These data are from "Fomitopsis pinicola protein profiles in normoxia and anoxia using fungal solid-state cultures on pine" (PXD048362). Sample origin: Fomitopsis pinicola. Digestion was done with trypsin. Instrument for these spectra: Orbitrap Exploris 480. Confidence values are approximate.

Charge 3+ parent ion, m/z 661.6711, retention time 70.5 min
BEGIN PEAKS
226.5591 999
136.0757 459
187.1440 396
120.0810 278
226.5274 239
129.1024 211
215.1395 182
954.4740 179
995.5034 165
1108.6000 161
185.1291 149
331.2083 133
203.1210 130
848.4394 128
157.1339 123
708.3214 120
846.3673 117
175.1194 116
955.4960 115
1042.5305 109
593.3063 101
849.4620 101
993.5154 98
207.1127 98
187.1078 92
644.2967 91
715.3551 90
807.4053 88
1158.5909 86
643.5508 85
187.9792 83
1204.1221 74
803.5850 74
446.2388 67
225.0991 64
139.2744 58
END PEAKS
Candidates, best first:
#1 AAKPGYVDVQFVDFDGVR	high, 90%
PTMs: none; Precursor mass error: +0.9 ppm; Share of listed intensity explained: 28%; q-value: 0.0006; Stretches of unproven order: A1-Q10, G16-V17
Matched peaks:
BEGIN PEAKS
226.5591 999 <unknown>
136.0757 459 <Imm-Y>
187.1440 396 <unknown>
120.0810 278 <Imm-F>
226.5274 239 <unknown>
129.1024 211 <unknown>
215.1395 182 <unknown>
954.4740 179 <y8>
995.5034 165 <unknown>
1108.6000 161 <unknown>
185.1291 149 <unknown>
331.2083 133 <y3>
203.1210 130 <unknown>
848.4394 128 <unknown>
157.1339 123 <unknown>
708.3214 120 <y6>
846.3673 117 <unknown>
175.1194 116 <y1>
955.4960 115 <unknown>
1042.5305 109 <unknown>
593.3063 101 <y5>
849.4620 101 <unknown>
993.5154 98 <unknown>
207.1127 98 <unknown>
187.1078 92 <unknown>
644.2967 91 <unknown>
715.3551 90 <unknown>
807.4053 88 <y7>
1158.5909 86 <b11-H2O>
643.5508 85 <unknown>
187.9792 83 <unknown>
1204.1221 74 <unknown>
803.5850 74 <unknown>
446.2388 67 <y4>
225.0991 64 <unknown>
139.2744 58 <unknown>
END PEAKS